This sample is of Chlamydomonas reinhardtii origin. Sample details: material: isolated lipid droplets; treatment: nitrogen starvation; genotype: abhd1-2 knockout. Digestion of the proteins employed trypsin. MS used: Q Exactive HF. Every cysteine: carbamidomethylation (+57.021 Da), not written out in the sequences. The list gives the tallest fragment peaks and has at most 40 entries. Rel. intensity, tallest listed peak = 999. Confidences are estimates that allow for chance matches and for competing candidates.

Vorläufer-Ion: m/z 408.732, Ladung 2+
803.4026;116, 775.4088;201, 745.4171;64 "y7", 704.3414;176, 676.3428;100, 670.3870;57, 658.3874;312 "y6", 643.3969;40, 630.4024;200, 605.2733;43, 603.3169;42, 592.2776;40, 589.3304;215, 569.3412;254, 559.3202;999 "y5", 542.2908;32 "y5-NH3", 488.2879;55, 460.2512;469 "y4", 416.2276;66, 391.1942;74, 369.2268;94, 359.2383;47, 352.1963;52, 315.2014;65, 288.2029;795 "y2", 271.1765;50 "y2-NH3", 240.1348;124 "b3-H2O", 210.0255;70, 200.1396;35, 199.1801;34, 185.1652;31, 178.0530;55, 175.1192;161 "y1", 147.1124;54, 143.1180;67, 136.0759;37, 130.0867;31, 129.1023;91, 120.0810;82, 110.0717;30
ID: ASVVGDLR
Certainty: confident
Modifications: none; Molecular formula: C34H61N11O12; Bond coverage: 6 of 7; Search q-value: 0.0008; Source protein: 3-beta hydroxysteroid dehydrogenase/isomerase domain-containing protein (CHLRE_12g518650v5, A8J664); Species: Chlamydomonas reinhardtii; Measured neutral mass: 815.449 Da; Order taken from the database: G5-D6